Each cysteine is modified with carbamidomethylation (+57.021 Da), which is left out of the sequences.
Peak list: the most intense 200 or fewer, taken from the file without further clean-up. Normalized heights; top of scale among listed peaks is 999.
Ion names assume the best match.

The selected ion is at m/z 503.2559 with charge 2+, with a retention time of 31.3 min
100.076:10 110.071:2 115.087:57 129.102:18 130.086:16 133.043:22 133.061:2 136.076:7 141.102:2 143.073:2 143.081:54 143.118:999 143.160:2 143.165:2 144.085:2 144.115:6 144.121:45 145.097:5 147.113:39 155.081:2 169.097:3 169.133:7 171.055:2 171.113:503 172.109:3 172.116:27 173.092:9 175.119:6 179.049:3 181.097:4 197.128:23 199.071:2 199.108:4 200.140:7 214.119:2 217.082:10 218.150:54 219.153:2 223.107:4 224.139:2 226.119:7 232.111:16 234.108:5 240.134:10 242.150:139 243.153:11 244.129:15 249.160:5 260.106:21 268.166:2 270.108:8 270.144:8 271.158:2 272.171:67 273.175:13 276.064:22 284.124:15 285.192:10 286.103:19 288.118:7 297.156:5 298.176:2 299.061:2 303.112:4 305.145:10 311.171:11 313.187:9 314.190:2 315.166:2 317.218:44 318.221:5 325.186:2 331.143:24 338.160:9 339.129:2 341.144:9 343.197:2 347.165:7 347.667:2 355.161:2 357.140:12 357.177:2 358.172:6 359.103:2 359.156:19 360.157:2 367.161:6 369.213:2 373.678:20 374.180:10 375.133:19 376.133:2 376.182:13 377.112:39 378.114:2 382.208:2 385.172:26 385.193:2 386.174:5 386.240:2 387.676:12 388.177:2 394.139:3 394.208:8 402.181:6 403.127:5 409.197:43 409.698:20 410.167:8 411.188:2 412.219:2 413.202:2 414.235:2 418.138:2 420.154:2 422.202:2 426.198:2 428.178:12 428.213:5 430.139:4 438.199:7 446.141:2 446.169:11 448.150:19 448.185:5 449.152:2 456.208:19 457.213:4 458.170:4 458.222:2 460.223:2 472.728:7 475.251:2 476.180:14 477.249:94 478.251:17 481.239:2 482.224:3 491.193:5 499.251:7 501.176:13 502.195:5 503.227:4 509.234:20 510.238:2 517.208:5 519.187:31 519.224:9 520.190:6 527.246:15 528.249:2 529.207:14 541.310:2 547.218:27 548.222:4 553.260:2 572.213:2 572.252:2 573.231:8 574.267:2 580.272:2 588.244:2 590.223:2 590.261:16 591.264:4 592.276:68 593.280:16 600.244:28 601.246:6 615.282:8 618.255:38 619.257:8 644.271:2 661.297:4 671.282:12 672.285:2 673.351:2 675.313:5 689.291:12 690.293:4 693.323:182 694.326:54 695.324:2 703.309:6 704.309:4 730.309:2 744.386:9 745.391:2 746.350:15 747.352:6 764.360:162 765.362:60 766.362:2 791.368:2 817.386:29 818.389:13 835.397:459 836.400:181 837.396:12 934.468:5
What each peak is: y(1) (147.113), y(2) (218.150), y(3) (317.218), y(4) (477.249), y(5) (592.276), y(6) (693.323), y(6)++ (347.165), y(7) (764.360), y(8) (835.397), y(9) (934.468), b(2) (171.113), b(3) (242.150), b(4) (313.187), b(5) (414.235), b(7) (689.291), y(1)-H2O (129.102), y(1)-NH3 (130.086), y(2)-H2O (200.140), y(4)-NH3 (460.223), y(5)-H2O (574.267), y(6)-H2O (675.313), y(6)-H2O++ (338.160), y(7)-H2O (746.350), y(7)-H2O++ (373.678), y(8)-H2O (817.386), y(8)-H2O++ (409.197), b(3)-H2O (224.139), b(7)-H2O (671.282), a(2) (143.118), a(4) (285.192), a(5) (386.240), a(7) (661.297), int AA-CO (115.087), int AA (143.081), int AT-CO (145.097), int AT-H2O (155.081), int AT (173.092), int TD-H2O (199.071), int TD (217.082), int AAT-H2O (226.119), int CV-CO (232.111), int AAT (244.129), int CV (260.106), int ATD-H2O (270.108), int DC (276.064), int ATD (288.118), int CVA (331.143), int VAAT (343.197), int TDC-H2O (359.103), int AATD (359.156), int DCV (375.133), int TDC (377.112), int DCVA (446.169), int ATDC (448.150), int TDCV (476.180), imm C(cam) (133.043), b(2) 13C (172.116), y(2) 13C (219.153), b(3) 13C (243.153), b(4) 13C (314.190), y(3) 13C (318.221), y(6)++ 13C (347.667), int AATD 13C (360.157), y(7)-H2O++ 13C (374.180), int DCV 13C (376.133), int TDC 13C (378.114), y(8)-H2O++ 13C (409.698), int ATDC 13C (449.152), y(4) 13C (478.251), y(5) 13C (593.280), b(7)-H2O 13C (672.285), b(7) 13C (690.293), y(6) 13C (694.326), y(6) 13C2 (695.324), y(7)-H2O 13C (747.352), y(7) 13C (765.362), y(7) 13C2 (766.362), y(8)-H2O 13C (818.389), y(8) 13C (836.400), y(8) 13C2 (837.396)
Interpretation: AVAATDCVAK
Assignment confidence: 99%
Alternatives: none
Calculated monoisotopic mass: 1004.4961 Da; Precursor mass error: +1.2 ppm; Share of listed intensity explained: 81%; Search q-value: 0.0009; Protein match: Alpha-2-HS-glycoprotein (AHSG, A0A5F5Q0V8); Location: 201-210; Taxon: Equus caballus; Cleavage: one end was not made by the enzyme; Residues the ladder does not order: none

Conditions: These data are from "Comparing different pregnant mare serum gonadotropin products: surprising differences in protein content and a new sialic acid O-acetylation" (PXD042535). The biological source of the sample is Equus caballus. Conditions of this sample: material: pregnant mare serum gonadotropin product; product: company D. Proteolysis was carried out with trypsin. Instrument of acquisition: Q Exactive.